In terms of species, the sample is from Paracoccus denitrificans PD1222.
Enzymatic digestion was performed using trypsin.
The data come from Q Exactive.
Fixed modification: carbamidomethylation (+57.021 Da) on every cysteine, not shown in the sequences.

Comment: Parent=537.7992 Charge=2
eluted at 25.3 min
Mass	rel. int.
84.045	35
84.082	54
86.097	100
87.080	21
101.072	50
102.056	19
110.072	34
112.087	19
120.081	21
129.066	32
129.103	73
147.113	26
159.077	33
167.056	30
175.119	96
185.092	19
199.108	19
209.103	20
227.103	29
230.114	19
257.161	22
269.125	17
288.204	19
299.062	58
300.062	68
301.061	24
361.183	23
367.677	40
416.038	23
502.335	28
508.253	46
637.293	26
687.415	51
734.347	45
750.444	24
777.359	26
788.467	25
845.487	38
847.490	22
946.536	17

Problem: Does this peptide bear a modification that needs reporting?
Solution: Modifications to report: none.

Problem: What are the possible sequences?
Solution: GATGTGQTLIR, confident, 99%

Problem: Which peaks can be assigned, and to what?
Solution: 175.119 = y1, 288.204 = y2, 502.335 = y4, 687.415 = y6, 788.467 = y7, 845.487 = y8, 946.536 = y9, 129.066 = b2, 230.114 = b3, 269.125 = b4-H2O, 101.072 = a2, 84.045 = immonium Q-NH3, 86.097 = immonium L/I, 112.087 = immonium R-NH3

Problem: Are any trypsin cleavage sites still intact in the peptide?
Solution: Count: 0.

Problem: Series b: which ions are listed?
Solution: b2 and b3.

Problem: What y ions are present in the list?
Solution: y1, y2, y4, y6, y7, y8 and y9.

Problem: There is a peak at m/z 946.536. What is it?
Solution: m/z 946.536, ion y9, the last 9 residues (TGTGQTLIR), charge 1+.